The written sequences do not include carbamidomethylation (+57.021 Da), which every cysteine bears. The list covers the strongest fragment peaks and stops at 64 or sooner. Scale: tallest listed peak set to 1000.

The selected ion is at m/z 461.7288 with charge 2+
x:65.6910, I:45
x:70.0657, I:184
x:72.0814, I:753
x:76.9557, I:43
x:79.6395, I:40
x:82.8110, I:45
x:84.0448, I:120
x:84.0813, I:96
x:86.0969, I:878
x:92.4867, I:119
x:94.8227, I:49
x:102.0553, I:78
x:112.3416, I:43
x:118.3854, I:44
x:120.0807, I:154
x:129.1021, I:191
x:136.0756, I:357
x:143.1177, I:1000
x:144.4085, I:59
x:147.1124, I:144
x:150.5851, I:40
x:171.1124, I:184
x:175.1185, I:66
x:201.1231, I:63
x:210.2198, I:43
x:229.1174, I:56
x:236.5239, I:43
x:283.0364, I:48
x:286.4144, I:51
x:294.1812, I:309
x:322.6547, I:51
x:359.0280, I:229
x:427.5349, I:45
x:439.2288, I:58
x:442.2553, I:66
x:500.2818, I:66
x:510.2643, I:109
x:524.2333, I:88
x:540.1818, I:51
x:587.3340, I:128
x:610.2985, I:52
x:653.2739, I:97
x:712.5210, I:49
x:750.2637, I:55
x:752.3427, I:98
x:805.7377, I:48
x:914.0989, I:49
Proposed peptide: GLVEDDFK, 0.99
Mods: none
Chemical formula: C41H63N9O15
Calculated monoisotopic mass: 921.4444 Da
Mass error: -1.4 ppm
Share of listed intensity explained: 64%
Bonds covered: 5 of 7
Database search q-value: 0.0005
Organism: Sparus aurata
Order not fixed by the main ion series: G1-L2
Assignments: 147.1124: y1; 294.1812: y2; 524.2333: y4; 653.2739: y5; 752.3427: y6; 171.1124: b2; 129.1021: y1-H2O; 143.1177: a2; 201.1231: internal VE-CO; 229.1174: internal VE; 72.0814: imm. V; 84.0448: imm. E-H2O; 84.0813: imm. K-NH3; 86.0969: imm. L/I; 102.0553: imm. E; 120.0807: imm. F

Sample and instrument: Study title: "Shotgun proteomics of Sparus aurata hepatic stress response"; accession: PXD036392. The sample material stems from Sparus aurata. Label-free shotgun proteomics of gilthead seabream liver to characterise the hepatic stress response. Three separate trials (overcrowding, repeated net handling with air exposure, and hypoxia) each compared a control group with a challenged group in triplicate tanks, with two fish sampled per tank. Experimental condition: material: liver; trial: overcrowding; time: 54 days. The peptides come from proteins digested with trypsin. For these measurements the instrument was Q Exactive.